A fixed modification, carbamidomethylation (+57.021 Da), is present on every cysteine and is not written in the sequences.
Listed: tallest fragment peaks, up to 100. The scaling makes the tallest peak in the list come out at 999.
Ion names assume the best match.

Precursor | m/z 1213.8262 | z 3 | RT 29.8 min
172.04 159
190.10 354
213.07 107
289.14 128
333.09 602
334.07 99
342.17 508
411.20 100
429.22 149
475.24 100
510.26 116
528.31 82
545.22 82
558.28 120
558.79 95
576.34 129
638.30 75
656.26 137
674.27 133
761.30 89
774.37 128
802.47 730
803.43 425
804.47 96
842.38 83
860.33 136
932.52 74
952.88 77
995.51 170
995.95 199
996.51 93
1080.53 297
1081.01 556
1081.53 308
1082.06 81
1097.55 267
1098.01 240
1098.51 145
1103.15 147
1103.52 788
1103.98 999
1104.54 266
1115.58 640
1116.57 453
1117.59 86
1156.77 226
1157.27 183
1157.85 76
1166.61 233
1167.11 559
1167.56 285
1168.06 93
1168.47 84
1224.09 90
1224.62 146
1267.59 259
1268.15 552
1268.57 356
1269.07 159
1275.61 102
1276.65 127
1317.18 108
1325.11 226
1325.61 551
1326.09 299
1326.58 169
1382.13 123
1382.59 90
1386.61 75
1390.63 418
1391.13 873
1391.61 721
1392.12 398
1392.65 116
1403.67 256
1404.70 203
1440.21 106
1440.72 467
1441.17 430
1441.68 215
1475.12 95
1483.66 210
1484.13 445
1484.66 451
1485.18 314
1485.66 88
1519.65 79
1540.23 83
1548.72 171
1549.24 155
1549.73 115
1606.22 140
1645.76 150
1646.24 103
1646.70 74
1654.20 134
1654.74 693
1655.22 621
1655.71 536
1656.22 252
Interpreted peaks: 289.14 y2; 333.09 b3; 475.24 y3; 545.22 b5; 558.28 y4-H2O or y9²⁺; 576.34 y4; 638.30 y10²⁺; 656.26 b6-H2O; 674.27 b6; 761.30 b7; 802.47 y6; 803.43 y6+i; 842.38 b8-H2O; 860.33 b8; 995.51 y16²⁺; 1080.53 y18²⁺; 1103.52 y29³⁺; 1115.58 y9; 1116.57 y9+i; 1156.77 y30³⁺; 1166.61 y20²⁺; 1224.09 y21²⁺; 1267.59 y22²⁺; 1275.61 y10; 1325.11 y23²⁺; 1386.61 y11-NH3; 1390.63 y24²⁺; 1403.67 y11; 1404.70 y11+i; 1440.21 y25²⁺; 1483.66 y26²⁺; 1519.65 b15-H2O; 1654.20 y29²⁺
Call: DGCPDESVMDSDGDGIRDSLDQCPSEPETWNR
Probability correct: 0.99
Mods: only the fixed ones | Molecular formula: C144H219N43O62S3 | Intensity explained: 32% | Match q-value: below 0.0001 | Precursor neutral mass: 3638.457 Da | Residues whose order the peaks leave open: D1-G2, P4-D5, G13-D14, G15-I16, R17-D21, P24-E26, P27-E28, N31-R32

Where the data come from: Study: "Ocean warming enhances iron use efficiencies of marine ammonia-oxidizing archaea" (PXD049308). The sample derives from Nitrosopumilus maritimus SCM1. The sample: strain: SCM1; material: whole cells; medium: trace metal clean medium with 1 mM ammonia. Digestion was done with trypsin. Tandem mass spectra were obtained on Orbitrap Fusion. Fragments were measured at unit resolution, so match them within 0.5 m/z.